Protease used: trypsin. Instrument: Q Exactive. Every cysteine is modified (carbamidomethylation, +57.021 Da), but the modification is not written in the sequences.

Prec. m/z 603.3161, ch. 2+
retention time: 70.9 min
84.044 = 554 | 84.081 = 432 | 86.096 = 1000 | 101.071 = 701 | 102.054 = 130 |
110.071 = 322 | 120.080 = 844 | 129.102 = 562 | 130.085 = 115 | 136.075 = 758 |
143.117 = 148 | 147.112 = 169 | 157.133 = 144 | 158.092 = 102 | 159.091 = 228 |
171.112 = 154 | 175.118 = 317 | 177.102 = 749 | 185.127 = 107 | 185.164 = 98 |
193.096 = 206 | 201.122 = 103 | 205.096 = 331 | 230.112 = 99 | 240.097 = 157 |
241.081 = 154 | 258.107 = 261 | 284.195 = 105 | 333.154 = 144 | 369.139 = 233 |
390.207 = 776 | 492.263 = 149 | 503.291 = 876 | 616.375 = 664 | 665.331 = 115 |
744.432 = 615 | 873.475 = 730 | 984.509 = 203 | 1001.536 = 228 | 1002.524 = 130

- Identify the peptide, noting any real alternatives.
  GFQEQIIGSAR - 99%

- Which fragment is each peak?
  Imm-L/I 86.096; y5+ 503.291; Imm-F 120.080; y4+ 390.207; a2+ 177.102; y8+ 873.475; Imm-Q 101.071; y6+ 616.375; y7+ 744.432; Imm-E-H2O 84.044; b2+ 205.096; y1+ 175.118; internal-QE 258.107; y9+ 1001.536; y9-NH3+ 984.509; internal-QE-H2O 240.097; internal-IG 171.112; y9-H2O++ 492.263; internal-IG-CO 143.117; b3+ 333.154; Imm-E 102.054; internal-IIG 284.195; y1-NH3+ 158.092; internal-QE-CO 230.112

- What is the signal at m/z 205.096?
  The signal at m/z 205.096 corresponds to b2+, namely the first 2 residues (GF), charge 1+.

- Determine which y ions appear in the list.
  y1, y4, y5, y6, y7, y8 and y9.

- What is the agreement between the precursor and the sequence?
  That is an error of -2.0 ppm, since the calculated m/z is 603.3173.